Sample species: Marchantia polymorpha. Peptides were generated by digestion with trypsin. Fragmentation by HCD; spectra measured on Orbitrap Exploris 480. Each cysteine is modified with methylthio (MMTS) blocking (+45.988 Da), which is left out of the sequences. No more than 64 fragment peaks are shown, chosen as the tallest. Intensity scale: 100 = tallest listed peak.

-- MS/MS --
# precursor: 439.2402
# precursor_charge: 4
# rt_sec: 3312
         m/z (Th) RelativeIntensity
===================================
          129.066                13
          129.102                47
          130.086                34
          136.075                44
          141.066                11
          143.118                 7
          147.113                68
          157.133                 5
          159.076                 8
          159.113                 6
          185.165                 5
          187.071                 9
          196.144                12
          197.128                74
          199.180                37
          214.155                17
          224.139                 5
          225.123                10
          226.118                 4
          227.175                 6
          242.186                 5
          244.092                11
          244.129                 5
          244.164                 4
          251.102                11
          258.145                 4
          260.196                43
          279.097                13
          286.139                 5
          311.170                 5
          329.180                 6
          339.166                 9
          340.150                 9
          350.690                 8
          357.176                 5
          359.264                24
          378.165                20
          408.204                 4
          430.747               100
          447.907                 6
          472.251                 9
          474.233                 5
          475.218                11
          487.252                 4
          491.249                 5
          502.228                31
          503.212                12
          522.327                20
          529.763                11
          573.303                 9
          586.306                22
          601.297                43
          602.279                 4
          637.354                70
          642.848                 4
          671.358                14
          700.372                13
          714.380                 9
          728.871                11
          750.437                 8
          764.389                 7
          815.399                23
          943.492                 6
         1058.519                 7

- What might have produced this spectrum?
  LIADGLLDKN[+0.9840]GRPNEK (prob. 0.99)

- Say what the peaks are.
  147.113 [y1], 487.252 [y4], 244.129 [y4²⁺], 700.372 [y6], 350.690 [y6²⁺], 815.399 [y7], 408.204 [y7²⁺], 943.492 [y8], 472.251 [y8²⁺], 1058.519 [y9], 529.763 [y9²⁺], 586.306 [y10²⁺], 642.848 [y11²⁺], 671.358 [y12²⁺], 447.907 [y12³⁺], 728.871 [y13²⁺], 764.389 [y14²⁺], 227.175 [b2], 129.102 [y1-H2O], 130.086 [y1-NH3], 258.145 [y2-H2O], 199.180 [a2], 244.092 [internal ADG], 286.139 [internal DGL], 357.176 [internal IADG]